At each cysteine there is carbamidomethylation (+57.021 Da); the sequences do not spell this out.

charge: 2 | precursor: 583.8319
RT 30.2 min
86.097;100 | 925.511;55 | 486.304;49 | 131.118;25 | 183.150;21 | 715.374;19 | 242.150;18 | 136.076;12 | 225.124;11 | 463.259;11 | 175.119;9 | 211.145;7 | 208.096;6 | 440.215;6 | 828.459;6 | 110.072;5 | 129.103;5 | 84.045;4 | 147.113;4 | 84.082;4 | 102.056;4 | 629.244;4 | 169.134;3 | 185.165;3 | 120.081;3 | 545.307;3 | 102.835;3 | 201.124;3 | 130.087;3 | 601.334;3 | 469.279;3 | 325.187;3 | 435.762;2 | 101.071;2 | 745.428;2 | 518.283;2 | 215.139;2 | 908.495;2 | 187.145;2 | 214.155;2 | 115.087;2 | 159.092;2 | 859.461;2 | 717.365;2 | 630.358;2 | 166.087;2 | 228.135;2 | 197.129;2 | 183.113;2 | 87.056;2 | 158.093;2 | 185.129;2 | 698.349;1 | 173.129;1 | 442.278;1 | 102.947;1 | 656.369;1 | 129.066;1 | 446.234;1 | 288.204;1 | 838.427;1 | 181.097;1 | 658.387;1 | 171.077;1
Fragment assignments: 175.12 is y1 +R, 288.20 is y2 +L, 486.30 is y4 +PT, 601.33 is y5 +D, 715.37 is y6 +N, 828.46 is y7 +I, 925.51 is y8 +P, 463.26 is y8(2+), 242.15 is b2 +IQ, 158.09 is y1-NH3, 469.28 is y4-NH3, 698.35 is y6-NH3, 518.28 is y9-H2O(2+), 225.12 is b2-NH3, 214.16 is a2, 183.15 is internal PI-CO, 187.15 is internal TL-CO, 197.13 is internal TL-H2O, 211.15 is internal PI, 215.14 is internal TL, 228.14 is internal IN, 325.19 is internal PIN, 440.22 is internal PIND, 84.05 is immonium Q-NH3, 86.10 is immonium L/I, 87.06 is immonium N, 101.07 is immonium Q
Potential peptides:
  IQPINDPTLR (high)
Formula: C51H87N15O16; Calculated mass: 1165.6455 Da; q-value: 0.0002; Observed mass: 1165.649 Da; Stretches of unproven order: I1-Q2, P7-T8

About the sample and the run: Proteins were proteolysed with trypsin. Fragmentation method: HCD.